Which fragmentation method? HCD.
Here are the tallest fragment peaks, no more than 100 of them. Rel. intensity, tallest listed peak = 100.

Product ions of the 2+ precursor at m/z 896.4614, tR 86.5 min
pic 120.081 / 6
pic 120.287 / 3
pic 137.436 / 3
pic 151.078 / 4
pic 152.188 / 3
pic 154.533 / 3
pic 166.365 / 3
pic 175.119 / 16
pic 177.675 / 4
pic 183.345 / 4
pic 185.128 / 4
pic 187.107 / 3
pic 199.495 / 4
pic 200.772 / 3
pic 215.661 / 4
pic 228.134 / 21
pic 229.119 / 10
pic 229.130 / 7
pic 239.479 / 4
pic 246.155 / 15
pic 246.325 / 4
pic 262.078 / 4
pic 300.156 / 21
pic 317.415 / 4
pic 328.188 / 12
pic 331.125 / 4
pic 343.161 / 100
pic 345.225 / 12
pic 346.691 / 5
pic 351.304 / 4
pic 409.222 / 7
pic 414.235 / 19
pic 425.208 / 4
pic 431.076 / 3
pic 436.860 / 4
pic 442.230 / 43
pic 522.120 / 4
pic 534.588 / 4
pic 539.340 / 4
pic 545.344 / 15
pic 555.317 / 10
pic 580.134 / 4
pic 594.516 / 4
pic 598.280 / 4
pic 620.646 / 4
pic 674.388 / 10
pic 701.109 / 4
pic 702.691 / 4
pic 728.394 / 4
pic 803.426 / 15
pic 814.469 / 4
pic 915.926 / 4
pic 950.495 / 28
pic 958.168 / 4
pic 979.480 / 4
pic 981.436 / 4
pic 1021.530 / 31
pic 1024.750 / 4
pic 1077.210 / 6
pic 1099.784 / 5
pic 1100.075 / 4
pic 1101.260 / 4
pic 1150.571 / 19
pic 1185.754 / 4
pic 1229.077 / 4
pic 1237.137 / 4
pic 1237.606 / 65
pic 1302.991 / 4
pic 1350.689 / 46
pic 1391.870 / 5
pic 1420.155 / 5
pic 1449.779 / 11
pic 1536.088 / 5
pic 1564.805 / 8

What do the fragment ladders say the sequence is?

Precursor (2+) at m/z 896.4614: neutral mass 1790.908 Da.

The y series is read from the C-terminus and starts from water plus a proton (19.018):
y1 175.119: +156.101 = R
y2 246.155: +71.036 = A
y3 345.225: +99.070 = V
y5 545.344: +200.119 = perhaps L/I + S, or T + V (order unknown)
y6 674.388: +129.044 = E
y7 803.426: +129.038 = E
y8 950.495: +147.069 = F
y9 1021.530: +71.035 = A
y10 1150.571: +129.041 = E
y11 1237.606: +87.035 = S
y12 1350.689: +113.083 = L/I
Subtract the last y ion from the whole peptide (MH+): 441.23 = a gap of unknown composition

From a start of one proton (1.007), the b ions read from the N-terminal end:
b2 228.134: +227.127 = perhaps A + R, or L/I + N, or Q + V (order unknown)
b3 343.161: +115.027 = D
b4 442.230: +99.069 = V
b5 555.317: +113.087 = L/I

That gives <gap 227.127>DVLSEAFEE<gap 200.119>VAR; these steps do not settle the rest. I and L are not distinguished.

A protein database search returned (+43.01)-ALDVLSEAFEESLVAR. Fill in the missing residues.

227.127: (+43.01)-AL, 227.127 by calculation
200.119: SL, 200.116 by calculation
The peptide's calculated mass is 1790.905 Da.

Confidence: 0.99
Assignments:
  120.081 imm. F
  175.119 y1
  228.134 b2
  229.119 internal LD
  229.130 y2-NH3
  246.155 y2
  328.188 internal LDV
  343.161 b3
  345.225 y3
  414.235 a4
  442.230 b4
  545.344 y5
  555.317 b5
  674.388 y6
  803.426 y7
  950.495 y8
  1021.530 y9
  1150.571 y10
  1237.606 y11
  1350.689 y12